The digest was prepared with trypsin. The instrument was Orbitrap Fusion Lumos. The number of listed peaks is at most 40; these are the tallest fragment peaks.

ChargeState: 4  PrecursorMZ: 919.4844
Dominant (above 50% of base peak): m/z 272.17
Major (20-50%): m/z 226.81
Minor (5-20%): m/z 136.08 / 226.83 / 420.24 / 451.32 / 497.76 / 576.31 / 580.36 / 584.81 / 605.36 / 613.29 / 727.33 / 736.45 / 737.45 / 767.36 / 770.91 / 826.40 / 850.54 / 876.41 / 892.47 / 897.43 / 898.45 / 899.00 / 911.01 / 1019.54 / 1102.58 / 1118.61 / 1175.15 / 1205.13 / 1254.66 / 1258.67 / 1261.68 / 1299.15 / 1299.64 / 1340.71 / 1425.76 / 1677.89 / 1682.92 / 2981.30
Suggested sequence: TADGK(+304.21)DYLVVATTRPETLLGDTGVAVNPEDPR, probability 90%
Modifications: a TMTpro tag on K5 | Formula: C153[13C]7H261N41[15N]2O55 | Share of listed intensity explained: 43% | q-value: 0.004 | Measured neutral mass: 3673.908 Da
Assigned peaks: immonium Y (136.08), y2 (272.17), b8 2+ (584.81), internal DGK(+304.21) (605.36), y5 (613.29), y6 (727.33), y7 (826.40), b6 (892.47), y8 (897.43), b18 2+ (1118.61), b19 2+ (1175.15)